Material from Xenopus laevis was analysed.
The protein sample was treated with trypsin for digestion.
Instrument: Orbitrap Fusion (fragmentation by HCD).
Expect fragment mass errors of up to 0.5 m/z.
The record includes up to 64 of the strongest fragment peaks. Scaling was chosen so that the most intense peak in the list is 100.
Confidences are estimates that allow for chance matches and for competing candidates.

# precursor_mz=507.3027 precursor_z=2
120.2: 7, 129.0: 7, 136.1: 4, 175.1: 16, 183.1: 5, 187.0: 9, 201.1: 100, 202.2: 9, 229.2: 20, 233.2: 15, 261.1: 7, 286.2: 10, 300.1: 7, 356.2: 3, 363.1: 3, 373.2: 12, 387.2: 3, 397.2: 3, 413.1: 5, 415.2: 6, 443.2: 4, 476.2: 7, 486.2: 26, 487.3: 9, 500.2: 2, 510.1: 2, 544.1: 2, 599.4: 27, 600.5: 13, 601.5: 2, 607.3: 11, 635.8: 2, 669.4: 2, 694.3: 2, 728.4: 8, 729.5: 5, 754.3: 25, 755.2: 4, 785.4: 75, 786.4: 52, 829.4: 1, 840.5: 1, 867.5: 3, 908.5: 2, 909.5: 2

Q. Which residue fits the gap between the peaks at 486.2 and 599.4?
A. The two peaks differ by 113.2; this matches leucine or isoleucine (L/I), residue mass 113.1.

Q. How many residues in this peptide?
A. 9 residues in total.

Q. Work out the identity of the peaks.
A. y1 175.1; y3 373.2; y4 486.2; y5 599.4; y5++ 300.1; y6 728.4; y7 785.4; b2 229.2; b3 286.2; b4 415.2; y3-NH3 356.2; b4-H2O 397.2; a2 201.1; a4 387.2; a5 500.2; y4 isotope 487.3; y5 isotope 600.5

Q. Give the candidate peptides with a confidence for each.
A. {"DLGEILVVR": "99%"}

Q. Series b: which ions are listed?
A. b2, b3 and b4.